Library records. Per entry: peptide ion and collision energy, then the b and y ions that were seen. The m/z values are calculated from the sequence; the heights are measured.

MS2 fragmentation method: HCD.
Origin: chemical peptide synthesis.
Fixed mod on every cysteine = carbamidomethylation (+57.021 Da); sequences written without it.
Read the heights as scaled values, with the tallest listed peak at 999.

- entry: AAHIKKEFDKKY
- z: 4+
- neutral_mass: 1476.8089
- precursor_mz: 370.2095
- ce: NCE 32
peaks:
143.081|100 (b2+),
182.081|739 (y1+),
219.639|80 (y3++),
277.153|30 (y4++),
280.140|290 (b3+),
310.176|400 (y2+),
350.687|110 (y5++),
389.732|80 (b7++),
393.224|60 (b4+),
400.233|90 (y9+++),
432.919|40 (b11+++),
438.271|220 (y3+),
445.919|879 (y10+++),
463.266|40 (b8++),
469.598|999 (y11+++),
479.256|120 (y7++),
543.303|200 (y8++),
553.298|210 (y4+),
599.845|300 (y9++),
668.375|50 (y10++),
700.366|100 (y5+),
829.409|60 (y6+),
957.504|80 (y7+)

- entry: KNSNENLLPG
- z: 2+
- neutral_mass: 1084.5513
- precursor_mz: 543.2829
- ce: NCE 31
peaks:
173.092|999 (y2+),
286.176|30 (y3+),
344.156|30 (b6++),
400.698|20 (b7++),
573.263|30 (b5+),
687.306|100 (b6+),
800.390|190 (b7+),
913.474|260 (b8+)

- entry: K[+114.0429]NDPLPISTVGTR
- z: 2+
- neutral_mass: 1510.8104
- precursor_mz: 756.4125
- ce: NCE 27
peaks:
175.119|30 (y1+),
276.167|20 (y2+),
333.188|120 (y3+),
357.188|140 (b2+),
415.740|10 (y8++),
432.257|40 (y4+),
472.215|430 (b3+),
533.304|60 (y5+),
620.336|210 (y6+),
682.352|360 (b5+),
733.420|40 (y7+),
779.405|20 (b6+),
830.473|999 (y8+),
892.489|120 (b7+),
943.557|60 (y9+),
979.521|20 (b8+),
1040.610|979 (y10+),
1080.568|20 (b9+),
1155.637|400 (y11+),
1179.637|40 (b10+),
1269.680|110 (y12+)

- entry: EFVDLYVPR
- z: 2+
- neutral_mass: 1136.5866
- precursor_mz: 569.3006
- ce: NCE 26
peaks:
175.119|30 (y1+),
272.172|539 (y2+),
277.118|450 (b2+),
324.197|30 (y5++),
371.240|460 (y3+),
376.187|60 (b3+),
431.245|50 (y7++),
491.214|70 (b4+),
504.779|20 (y8++),
534.303|959 (y4+),
604.298|40 (b5+),
647.388|390 (y5+),
762.414|999 (y6+),
767.361|30 (b6+),
861.483|500 (y7+),
866.429|10 (b7+),
1008.551|10 (y8+)

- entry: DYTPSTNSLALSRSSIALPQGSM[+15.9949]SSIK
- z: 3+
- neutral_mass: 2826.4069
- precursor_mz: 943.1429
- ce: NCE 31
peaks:
147.113|70 (y1+),
260.197|28 (y2+),
279.098|633 (b2+),
347.229|14 (y3+),
380.145|281 (b3+),
434.261|14 (y4+),
475.734|422 (y9++),
532.276|28 (y10++),
725.350|169 (y7+),
789.419|28 (y15++),
832.935|28 (y16++),
853.408|70 (y8+),
889.477|98 (y17++),
924.996|141 (y18++),
950.461|999 (y9+),
981.538|98 (y19++),
1025.054|98 (y20++),
1063.545|113 (y10+),
1082.076|98 (y21++),
1132.599|127 (y22++),
1134.582|127 (y11+),
1176.115|155 (y23++),
1224.642|633 (y24++),
1275.166|70 (y25++)